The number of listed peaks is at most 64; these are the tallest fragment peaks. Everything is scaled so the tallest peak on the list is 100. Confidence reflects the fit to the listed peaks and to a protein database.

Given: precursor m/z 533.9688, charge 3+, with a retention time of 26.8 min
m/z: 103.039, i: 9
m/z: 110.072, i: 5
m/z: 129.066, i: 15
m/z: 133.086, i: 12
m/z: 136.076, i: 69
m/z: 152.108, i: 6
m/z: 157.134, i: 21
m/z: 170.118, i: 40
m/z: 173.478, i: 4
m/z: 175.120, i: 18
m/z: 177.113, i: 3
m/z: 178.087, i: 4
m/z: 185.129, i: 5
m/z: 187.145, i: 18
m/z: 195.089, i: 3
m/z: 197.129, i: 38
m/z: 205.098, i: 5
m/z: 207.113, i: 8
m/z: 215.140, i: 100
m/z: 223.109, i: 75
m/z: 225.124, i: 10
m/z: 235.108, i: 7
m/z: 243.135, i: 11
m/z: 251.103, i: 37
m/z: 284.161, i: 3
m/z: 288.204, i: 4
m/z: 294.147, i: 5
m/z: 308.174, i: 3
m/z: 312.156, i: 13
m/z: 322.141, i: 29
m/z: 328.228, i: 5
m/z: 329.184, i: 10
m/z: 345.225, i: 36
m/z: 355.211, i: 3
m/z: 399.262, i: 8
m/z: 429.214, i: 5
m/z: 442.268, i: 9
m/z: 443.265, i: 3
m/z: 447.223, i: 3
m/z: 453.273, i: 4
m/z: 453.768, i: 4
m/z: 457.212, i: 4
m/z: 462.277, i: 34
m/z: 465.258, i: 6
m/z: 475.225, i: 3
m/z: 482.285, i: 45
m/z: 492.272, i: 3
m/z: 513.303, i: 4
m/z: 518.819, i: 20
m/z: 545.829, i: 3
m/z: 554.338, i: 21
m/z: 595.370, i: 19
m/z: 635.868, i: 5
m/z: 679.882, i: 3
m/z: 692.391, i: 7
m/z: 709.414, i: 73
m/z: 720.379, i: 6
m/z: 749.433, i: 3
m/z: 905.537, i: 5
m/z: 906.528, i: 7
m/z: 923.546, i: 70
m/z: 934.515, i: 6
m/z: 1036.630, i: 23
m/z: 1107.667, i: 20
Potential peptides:
#1 EISYAIK[+86.0368]NIHGIR: fairly high
PTMs: hydroxyisobutyrylation on K7; Formula: C72H118N20O21; Theoretical neutral mass: 1598.8780 Da; Error: +4.1 ppm; Share of listed intensity explained: 79%; Bond coverage: 11 of 12; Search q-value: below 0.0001; Residues the ladder does not order: E1-I2
Labelled peaks:
m/z: 103.039, i: 9, assignment: unknown
m/z: 110.072, i: 5, assignment: immonium H
m/z: 129.066, i: 15, assignment: unknown
m/z: 133.086, i: 12, assignment: unknown
m/z: 136.076, i: 69, assignment: immonium Y
m/z: 152.108, i: 6, assignment: unknown
m/z: 157.134, i: 21, assignment: int AI-28
m/z: 170.118, i: 40, assignment: unknown
m/z: 173.478, i: 4, assignment: unknown
m/z: 175.120, i: 18, assignment: y1
m/z: 177.113, i: 3, assignment: unknown
m/z: 178.087, i: 4, assignment: unknown
m/z: 185.129, i: 5, assignment: int AI
m/z: 187.145, i: 18, assignment: unknown
m/z: 195.089, i: 3, assignment: int HG
m/z: 197.129, i: 38, assignment: unknown
m/z: 205.098, i: 5, assignment: unknown
m/z: 207.113, i: 8, assignment: int YA-28
m/z: 215.140, i: 100, assignment: a2
m/z: 223.109, i: 75, assignment: int SY-28
m/z: 225.124, i: 10, assignment: b2-18
m/z: 235.108, i: 7, assignment: int YA
m/z: 243.135, i: 11, assignment: b2
m/z: 251.103, i: 37, assignment: int SY
m/z: 284.161, i: 3, assignment: unknown
m/z: 288.204, i: 4, assignment: y2
m/z: 294.147, i: 5, assignment: unknown
m/z: 308.174, i: 3, assignment: int IHG
m/z: 312.156, i: 13, assignment: b3-18
m/z: 322.141, i: 29, assignment: int SYA
m/z: 328.228, i: 5, assignment: unknown
m/z: 329.184, i: 10, assignment: int K[+86.0368]N
m/z: 345.225, i: 36, assignment: y3
m/z: 355.211, i: 3, assignment: y6(2+)
m/z: 399.262, i: 8, assignment: int AIK[+86.0368]
m/z: 429.214, i: 5, assignment: unknown
m/z: 442.268, i: 9, assignment: int IK[+86.0368]N
m/z: 443.265, i: 3, assignment: unknown
m/z: 447.223, i: 3, assignment: unknown
m/z: 453.273, i: 4, assignment: unknown
m/z: 453.768, i: 4, assignment: y7-17(2+)
m/z: 457.212, i: 4, assignment: unknown
m/z: 462.277, i: 34, assignment: y7(2+)
m/z: 465.258, i: 6, assignment: y4-17
m/z: 475.225, i: 3, assignment: b4-18
m/z: 482.285, i: 45, assignment: y4
m/z: 492.272, i: 3, assignment: unknown
m/z: 513.303, i: 4, assignment: int AIK[+86.0368]N
m/z: 518.819, i: 20, assignment: y8(2+)
m/z: 545.829, i: 3, assignment: y9-17(2+)
m/z: 554.338, i: 21, assignment: y9(2+)
m/z: 595.370, i: 19, assignment: y5
m/z: 635.868, i: 5, assignment: y10(2+)
m/z: 679.882, i: 3, assignment: unknown
m/z: 692.391, i: 7, assignment: y6-17
m/z: 709.414, i: 73, assignment: y6
m/z: 720.379, i: 6, assignment: unknown
m/z: 749.433, i: 3, assignment: unknown
m/z: 905.537, i: 5, assignment: unknown
m/z: 906.528, i: 7, assignment: unknown
m/z: 923.546, i: 70, assignment: y7
m/z: 934.515, i: 6, assignment: unknown
m/z: 1036.630, i: 23, assignment: y8
m/z: 1107.667, i: 20, assignment: y9

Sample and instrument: Sample species: Mus musculus. Brain tissue lysed in 8 M urea, reduced, alkylated, trypsin digested; lactylpeptides enriched with pan anti-lactyllysine antibody beads; nanoLC (EASY-nLC 1000, 15 cm C18) on Q Exactive Plus, DDA top 12. Protein cleavage by trypsin. Recorded with HCD fragmentation (instrument: Q Exactive Plus).